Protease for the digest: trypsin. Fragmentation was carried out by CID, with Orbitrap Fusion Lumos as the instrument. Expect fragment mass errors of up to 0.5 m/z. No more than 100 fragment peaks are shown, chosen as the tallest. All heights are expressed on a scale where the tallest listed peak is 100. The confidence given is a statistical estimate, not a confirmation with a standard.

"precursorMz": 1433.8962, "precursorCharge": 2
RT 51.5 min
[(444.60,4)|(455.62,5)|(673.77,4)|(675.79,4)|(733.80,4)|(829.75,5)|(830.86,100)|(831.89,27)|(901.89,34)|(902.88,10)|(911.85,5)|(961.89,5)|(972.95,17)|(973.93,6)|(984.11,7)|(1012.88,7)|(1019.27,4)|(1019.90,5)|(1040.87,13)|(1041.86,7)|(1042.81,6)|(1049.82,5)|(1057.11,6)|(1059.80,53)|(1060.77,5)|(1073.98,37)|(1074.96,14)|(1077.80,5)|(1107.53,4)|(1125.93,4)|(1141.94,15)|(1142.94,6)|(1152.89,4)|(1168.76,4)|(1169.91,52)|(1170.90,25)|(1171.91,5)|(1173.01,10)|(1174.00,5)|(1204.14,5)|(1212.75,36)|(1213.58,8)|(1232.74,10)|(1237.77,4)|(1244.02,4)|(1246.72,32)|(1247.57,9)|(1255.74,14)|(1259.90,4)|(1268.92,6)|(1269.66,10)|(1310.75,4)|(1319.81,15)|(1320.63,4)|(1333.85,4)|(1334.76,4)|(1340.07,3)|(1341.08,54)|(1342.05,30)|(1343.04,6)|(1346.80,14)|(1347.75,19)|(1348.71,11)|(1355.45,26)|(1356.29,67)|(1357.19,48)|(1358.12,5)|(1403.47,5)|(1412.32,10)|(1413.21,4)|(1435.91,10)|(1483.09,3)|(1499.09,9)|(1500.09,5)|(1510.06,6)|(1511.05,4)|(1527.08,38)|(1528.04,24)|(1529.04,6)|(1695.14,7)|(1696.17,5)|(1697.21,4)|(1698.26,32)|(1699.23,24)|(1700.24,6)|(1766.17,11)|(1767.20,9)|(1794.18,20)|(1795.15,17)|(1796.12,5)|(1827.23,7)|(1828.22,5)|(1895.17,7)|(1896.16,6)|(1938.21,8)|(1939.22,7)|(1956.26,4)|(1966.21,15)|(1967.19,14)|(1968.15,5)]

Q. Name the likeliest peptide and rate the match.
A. (+229.16)-TIPITREEK(+229.16)PAVTAAPK(+229.16)K(+229.16)
Est. probability: 0.99

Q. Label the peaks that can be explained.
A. 444.60 (b2), 733.80 (y2), 830.86 (y3), 831.89 (y3 isotope), 901.89 (y4), 902.88 (y4 isotope), 911.85 (b6), 972.95 (y5), 973.93 (y5 isotope), 1012.88 (a7), 1040.87 (b7), 1041.86 (b7 isotope), 1073.98 (y6), 1074.96 (y6 isotope), 1107.53 (y14^2+), 1141.94 (a8), 1152.89 (b8-NH3), 1169.91 (b8), 1170.90 (b8 isotope), 1173.01 (y7), 1174.00 (y7 isotope), 1212.75 (y16^2+), 1244.02 (y8), 1246.72 (b17^2+), 1341.08 (y9), 1342.05 (y9 isotope), 1499.09 (a9), 1510.06 (b9-NH3), 1511.05 (b9-NH3 isotope), 1527.08 (b9), 1528.04 (b9 isotope), 1695.14 (b11), 1696.17 (b11 isotope), 1698.26 (y10), 1699.23 (y10 isotope), 1794.18 (b12), 1795.15 (b12 isotope), 1827.23 (y11), 1828.22 (y11 isotope), 1895.17 (b13), 1896.16 (b13 isotope), 1966.21 (b14), 1967.19 (b14 isotope)

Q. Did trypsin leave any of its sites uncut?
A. 2 in total, after R6 and K17.

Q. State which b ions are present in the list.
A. b2, b6, b7, b8, b9, b11, b12, b13, b14 and b17.